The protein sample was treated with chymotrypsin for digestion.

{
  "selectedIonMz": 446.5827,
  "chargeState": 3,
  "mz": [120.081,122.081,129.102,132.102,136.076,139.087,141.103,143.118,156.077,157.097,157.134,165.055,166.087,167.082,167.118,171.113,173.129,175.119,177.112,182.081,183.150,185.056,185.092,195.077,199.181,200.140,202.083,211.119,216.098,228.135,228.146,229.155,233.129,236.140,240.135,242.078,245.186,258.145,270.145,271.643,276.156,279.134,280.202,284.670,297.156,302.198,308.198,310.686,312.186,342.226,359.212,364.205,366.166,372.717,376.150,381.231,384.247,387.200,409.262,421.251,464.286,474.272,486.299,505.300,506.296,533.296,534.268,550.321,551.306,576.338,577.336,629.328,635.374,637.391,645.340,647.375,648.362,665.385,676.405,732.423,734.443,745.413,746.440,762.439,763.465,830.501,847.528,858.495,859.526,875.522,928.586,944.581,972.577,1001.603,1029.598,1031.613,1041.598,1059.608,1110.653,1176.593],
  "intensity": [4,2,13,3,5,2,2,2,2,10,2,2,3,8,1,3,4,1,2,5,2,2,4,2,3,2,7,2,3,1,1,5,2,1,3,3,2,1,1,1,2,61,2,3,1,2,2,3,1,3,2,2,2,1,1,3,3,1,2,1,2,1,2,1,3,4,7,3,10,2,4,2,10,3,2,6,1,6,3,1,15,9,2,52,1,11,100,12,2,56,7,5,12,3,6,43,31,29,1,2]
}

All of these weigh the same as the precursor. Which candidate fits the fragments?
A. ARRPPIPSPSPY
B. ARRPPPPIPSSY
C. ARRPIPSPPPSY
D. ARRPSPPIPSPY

Answer: D, ARRPSPPIPSPY. Per candidate, the matched b and y ions number 8 for A, 3 for B, 6 for C and 11 for D.

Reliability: 99%
Interpreted peaks: 136.076: immonium Y, 157.097: internal PS-CO, 167.082: internal PS-H2O, 182.081: y1, 185.092: internal PS, 211.119: b2-NH3, 228.146: b2, 276.156: b5-NH3++, 279.134: y2, 284.670: b5++, 308.198: internal PPI, 366.166: y3, 372.717: b7-H2O++, 384.247: b3, 550.321: b5-H2O, 551.306: b5-NH3, 637.391: a6, 647.375: b6-H2O, 648.362: b6-NH3, 665.385: b6, 734.443: a7, 745.413: b7-NH3, 762.439: b7, 847.528: a8, 858.495: b8-NH3, 875.522: b8, 944.581: a9, 972.577: b9, 1031.613: a10, 1041.598: b10-H2O, 1059.608: b10